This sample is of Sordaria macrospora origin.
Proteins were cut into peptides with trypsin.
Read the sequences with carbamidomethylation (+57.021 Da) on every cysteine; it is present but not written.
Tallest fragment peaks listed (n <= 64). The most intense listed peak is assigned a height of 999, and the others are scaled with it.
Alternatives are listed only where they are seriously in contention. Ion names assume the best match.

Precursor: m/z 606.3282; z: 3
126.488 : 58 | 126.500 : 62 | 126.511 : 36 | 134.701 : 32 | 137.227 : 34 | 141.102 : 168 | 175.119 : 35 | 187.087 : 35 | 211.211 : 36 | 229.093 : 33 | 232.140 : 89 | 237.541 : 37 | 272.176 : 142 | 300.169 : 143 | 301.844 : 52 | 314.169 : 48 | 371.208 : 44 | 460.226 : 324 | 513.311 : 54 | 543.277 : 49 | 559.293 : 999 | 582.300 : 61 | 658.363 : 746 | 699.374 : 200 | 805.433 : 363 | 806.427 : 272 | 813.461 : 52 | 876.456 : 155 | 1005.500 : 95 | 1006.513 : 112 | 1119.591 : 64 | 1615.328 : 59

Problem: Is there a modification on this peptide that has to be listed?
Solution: Negative.

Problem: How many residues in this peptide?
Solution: Peptide length = 17 residues.

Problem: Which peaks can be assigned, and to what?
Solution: y1 +R 175.119; y2 +G 232.140; y4 +NN 460.226; y5 +V 559.293; y6 +V 658.363; y7 +F 805.433; y8 +A 876.456; y9 +E 1005.500; b2 +LW 300.169; b3 +A 371.208; b7 699.374; a2 272.176; int(NN) 229.093; int(ALE) 314.169

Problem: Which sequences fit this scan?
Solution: LWAAVSALEAFVVNNGR
Probability: 0.99

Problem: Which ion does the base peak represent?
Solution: The peak at m/z 559.293 comes from y5, that is, the last 5 residues (VNNGR), charge 1+.

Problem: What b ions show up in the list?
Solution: b2, b3 and b7.

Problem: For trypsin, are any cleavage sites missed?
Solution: The peptide contains none.

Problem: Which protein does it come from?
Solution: Ornithine carbamoyltransferase, mitochondrial (SMACR_02389, A0A8S8ZQK0), residues 345 to 361.